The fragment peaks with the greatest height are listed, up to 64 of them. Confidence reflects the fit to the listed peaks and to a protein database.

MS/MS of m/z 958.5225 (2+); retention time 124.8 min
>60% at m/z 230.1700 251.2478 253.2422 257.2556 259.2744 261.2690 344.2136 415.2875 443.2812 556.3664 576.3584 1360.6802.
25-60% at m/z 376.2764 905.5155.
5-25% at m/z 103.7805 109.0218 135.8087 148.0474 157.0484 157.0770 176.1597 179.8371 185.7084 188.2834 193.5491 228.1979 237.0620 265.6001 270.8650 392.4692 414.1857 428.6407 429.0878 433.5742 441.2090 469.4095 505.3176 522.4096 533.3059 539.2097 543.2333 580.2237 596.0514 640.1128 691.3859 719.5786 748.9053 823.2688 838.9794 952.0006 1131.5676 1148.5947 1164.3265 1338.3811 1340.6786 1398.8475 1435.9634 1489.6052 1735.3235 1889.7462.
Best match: [+229.1629]-NVLPDQDTLDAEK[+229.1629] 99%
Mods: a TMT 6/10/11-plex tag on the N-terminus and a TMT 6/10/11-plex tag on K13; Molecular formula: C77[13C]8H140N18[15N]2O29; Theoretical neutral mass: 1915.0304 Da; Intensity explained: 42%; Bonds covered: 9 of 12; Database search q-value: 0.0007; Measured neutral mass: 1915.030 Da; Order taken from the database: P4-D5, Q6-D7, T8-L9
Ion assignments: y1 376.28; y2 505.32; y3 576.36; y4 691.39; y6 905.52; y8 1148.59; y10 1360.68; b1 344.21; b2 443.28; b3 556.37; b10 1340.68; y8-NH3 1131.57; a2 415.29; intact tag 230.17

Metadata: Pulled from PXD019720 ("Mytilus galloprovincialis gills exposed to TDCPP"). Taxonomy: Mytilus galloprovincialis. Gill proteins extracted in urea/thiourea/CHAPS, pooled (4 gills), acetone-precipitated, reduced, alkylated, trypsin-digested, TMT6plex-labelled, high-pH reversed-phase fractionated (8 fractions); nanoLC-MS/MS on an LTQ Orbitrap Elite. Sample details: run type: fraction series; material: gills; mixed conditions: control, solvent control (acetone) and TDCPP 10 µg/L at 7 and 28 days; extract: high pH reversed-phase peptide fraction; fraction: fraction 1. The digestion used trypsin. Spectrometer: LTQ Orbitrap Elite.